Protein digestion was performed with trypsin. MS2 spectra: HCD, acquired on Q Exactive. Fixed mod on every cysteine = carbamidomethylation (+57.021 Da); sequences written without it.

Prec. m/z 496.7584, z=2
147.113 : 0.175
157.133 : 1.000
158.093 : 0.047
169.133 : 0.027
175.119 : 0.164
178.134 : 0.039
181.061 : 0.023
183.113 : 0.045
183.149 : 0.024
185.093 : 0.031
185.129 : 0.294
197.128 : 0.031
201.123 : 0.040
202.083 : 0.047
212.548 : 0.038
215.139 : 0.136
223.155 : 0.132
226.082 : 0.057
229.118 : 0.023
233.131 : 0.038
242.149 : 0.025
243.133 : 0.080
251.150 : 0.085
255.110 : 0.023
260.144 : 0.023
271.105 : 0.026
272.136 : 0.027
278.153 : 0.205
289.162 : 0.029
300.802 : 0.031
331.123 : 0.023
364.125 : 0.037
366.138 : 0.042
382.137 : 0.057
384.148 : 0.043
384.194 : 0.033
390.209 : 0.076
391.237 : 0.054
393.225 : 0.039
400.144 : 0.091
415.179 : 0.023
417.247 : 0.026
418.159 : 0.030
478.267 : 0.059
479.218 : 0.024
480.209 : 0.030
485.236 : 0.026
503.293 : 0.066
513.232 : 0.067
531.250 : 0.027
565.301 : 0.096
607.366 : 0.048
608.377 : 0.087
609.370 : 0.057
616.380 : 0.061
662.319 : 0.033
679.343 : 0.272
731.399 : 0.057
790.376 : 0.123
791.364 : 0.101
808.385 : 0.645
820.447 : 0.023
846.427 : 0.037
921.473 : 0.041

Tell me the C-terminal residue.
K (lysine).

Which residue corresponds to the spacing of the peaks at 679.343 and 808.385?
The difference is 129.042, which corresponds to glutamate (E), residue mass 129.043.

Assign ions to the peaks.
147.113  y1
157.133  a2
183.113  internal SI-H2O
185.129  b2
201.123  internal SI
202.083  internal NS
215.139  internal LE-CO
243.133  internal LE
260.144  y2-H2O
278.153  y2
331.123  internal ENS
391.237  y3
418.159  internal ENSS
478.267  y4
565.301  y5
662.319  y6-NH3
679.343  y6
790.376  y7-H2O
791.364  y7-NH3
808.385  y7
921.473  y8

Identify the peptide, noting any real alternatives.
ALENSSIMK
Posterior probability: 0.99
Other possibilities: n/a

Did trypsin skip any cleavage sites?
None present.

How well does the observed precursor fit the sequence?
The calculated m/z equals 496.7577; accordingly, the error equals +1.4 ppm.